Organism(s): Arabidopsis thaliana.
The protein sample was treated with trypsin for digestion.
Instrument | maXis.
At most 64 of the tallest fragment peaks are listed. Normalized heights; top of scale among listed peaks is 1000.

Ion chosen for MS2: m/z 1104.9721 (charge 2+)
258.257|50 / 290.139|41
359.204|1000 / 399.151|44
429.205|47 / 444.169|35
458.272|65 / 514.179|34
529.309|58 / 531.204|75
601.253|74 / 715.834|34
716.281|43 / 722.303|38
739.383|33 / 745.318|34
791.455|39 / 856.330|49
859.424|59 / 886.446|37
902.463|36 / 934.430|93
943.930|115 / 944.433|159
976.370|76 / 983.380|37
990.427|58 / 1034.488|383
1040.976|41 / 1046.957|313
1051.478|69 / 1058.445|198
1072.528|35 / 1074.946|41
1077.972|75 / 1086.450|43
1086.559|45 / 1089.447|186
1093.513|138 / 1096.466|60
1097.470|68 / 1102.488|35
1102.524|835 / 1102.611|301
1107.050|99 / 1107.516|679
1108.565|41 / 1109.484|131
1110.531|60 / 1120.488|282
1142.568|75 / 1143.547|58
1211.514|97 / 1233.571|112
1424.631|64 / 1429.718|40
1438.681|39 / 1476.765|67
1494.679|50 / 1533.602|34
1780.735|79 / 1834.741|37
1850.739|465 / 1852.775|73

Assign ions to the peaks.
359.204,y3
429.205,b4
458.272,y4
529.309,y5
601.253,b6
716.281,b7
934.430,y8
976.370,b9
990.427,y18++
1089.447,b10
1096.466,p-NH3++
1102.488,y10-H2O
1120.488,y10
1233.571,y11
1533.602,b14
1780.735,y16
1834.741,y17-NH3
1850.739,b17

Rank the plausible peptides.
TQQAGDDMEIGEEEM[Oxidation]AVPSR [99%]